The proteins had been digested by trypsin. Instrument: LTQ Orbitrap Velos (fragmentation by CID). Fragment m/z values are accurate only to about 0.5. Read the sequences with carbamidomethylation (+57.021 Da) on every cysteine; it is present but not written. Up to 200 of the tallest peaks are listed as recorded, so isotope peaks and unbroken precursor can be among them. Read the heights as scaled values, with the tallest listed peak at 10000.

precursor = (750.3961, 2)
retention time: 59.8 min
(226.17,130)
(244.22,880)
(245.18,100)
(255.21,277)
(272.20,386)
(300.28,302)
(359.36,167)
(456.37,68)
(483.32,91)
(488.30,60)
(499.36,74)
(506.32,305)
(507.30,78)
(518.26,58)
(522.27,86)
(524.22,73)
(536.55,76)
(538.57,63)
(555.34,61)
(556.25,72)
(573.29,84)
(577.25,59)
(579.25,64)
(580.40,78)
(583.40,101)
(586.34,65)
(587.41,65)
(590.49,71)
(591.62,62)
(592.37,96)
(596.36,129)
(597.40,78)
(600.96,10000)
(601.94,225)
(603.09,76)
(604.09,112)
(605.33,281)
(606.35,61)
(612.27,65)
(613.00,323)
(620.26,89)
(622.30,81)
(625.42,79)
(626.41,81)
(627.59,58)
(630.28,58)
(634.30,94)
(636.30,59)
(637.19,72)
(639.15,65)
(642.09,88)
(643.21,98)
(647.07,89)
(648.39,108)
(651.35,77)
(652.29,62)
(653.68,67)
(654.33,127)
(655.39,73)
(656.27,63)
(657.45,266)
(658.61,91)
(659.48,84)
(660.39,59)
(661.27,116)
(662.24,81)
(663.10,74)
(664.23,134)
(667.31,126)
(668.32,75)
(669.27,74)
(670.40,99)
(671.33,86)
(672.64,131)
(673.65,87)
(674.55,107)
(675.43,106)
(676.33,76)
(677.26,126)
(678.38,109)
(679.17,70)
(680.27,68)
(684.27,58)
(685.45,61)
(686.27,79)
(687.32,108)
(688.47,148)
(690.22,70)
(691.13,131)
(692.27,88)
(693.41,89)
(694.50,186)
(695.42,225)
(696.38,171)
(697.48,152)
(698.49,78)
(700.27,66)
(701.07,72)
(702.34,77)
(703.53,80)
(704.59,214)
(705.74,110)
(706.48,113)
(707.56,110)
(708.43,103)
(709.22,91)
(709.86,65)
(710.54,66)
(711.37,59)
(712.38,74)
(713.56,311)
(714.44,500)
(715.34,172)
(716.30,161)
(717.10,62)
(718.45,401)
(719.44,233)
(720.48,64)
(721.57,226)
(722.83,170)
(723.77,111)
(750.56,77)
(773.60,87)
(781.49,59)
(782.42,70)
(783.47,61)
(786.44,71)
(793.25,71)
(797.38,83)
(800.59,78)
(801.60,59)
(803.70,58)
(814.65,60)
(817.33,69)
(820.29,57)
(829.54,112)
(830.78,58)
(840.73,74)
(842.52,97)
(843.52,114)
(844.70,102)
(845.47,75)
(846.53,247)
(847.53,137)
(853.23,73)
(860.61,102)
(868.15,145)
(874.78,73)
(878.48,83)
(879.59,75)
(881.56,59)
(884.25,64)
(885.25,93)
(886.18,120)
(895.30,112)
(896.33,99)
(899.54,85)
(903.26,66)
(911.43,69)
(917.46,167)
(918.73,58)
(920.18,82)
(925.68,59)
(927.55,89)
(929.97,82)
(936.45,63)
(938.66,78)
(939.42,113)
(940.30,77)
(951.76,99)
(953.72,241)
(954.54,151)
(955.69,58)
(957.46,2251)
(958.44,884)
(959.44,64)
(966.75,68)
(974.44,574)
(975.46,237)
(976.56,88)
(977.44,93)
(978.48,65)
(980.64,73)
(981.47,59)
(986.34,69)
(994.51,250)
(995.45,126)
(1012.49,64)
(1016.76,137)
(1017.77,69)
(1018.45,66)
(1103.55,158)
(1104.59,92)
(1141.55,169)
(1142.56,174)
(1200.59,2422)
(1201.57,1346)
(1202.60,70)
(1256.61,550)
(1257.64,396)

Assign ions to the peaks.
244.22 y2, 506.32 y4, 605.33 y5, 718.45 y6, 846.53 y7, 974.44 y9, 1200.59 y11, 600.96 y11++, 657.45 y12++, 300.28 b2, 994.51 b9, 1256.61 b11, 957.46 y9-NH3, 272.20 a2, 507.30 y4 isotope, 606.35 y5 isotope, 719.44 y6 isotope, 847.53 y7 isotope, 958.44 y9-NH3 isotope, 975.46 y9 isotope, 995.45 b9 isotope, 1201.57 y11 isotope, 1257.64 b11 isotope

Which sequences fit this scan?
WLPEGAQLVFDPK (almost certain)